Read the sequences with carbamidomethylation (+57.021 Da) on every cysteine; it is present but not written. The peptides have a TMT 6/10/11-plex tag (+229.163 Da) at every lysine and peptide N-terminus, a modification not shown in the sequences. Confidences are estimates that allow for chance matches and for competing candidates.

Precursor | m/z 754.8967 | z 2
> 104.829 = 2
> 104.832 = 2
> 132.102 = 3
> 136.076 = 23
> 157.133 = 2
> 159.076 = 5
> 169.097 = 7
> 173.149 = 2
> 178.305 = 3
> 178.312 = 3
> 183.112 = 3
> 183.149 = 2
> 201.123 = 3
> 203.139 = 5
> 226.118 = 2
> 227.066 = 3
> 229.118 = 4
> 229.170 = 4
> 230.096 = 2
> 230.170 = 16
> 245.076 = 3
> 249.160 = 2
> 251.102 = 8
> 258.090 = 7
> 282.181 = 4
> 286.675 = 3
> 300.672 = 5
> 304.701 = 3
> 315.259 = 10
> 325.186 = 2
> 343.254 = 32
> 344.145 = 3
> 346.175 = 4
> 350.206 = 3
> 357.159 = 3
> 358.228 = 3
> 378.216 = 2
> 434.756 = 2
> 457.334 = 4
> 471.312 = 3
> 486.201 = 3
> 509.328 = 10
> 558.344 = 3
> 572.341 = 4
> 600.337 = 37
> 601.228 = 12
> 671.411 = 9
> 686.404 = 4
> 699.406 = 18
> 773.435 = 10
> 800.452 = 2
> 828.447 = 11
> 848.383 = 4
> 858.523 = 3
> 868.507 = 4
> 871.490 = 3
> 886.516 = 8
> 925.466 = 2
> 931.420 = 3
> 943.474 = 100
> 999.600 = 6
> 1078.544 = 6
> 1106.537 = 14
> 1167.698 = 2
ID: LPCVEDYLSAI (prob. 99%)
PTMs: only the fixed ones
Mass error: -0.4 ppm
Bond coverage: 8 of 10
Observed mass: 1507.779 Da
Termini: one end was not made by the enzyme
Peak labels:
132.102  y1
136.076  imm Y
159.076  internal SA
183.112  internal LS-H2O
201.123  internal LS
203.139  y2
227.066  internal ED-H2O
229.118  internal VE
230.096  internal PC-CO
230.170  intact tag
245.076  internal ED
258.090  internal PC
315.259  a1
343.254  b1
344.145  internal VED
357.159  internal PCV
486.201  internal PCVE
572.341  a3
600.337  b3
601.228  internal PCVED
671.411  a4
699.406  b4
800.452  a5
828.447  b5
925.466  b6-H2O
943.474  b6
1078.544  a7
1106.537  b7

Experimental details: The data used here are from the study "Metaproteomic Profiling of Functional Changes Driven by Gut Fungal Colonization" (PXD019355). The sample derives from Mus musculus. Jejunal tissue lysed by bead-beating, trypsin digested, TMT 6-plex labelled, C18 nanoLC 120 min gradient, Orbitrap Fusion Lumos with MS2 and MS3 (SPS) acquisition. Recorded for this sample: material: jejunal tissue. Proteolysis: trypsin. Spectra were recorded on Orbitrap Fusion Lumos using HCD fragmentation.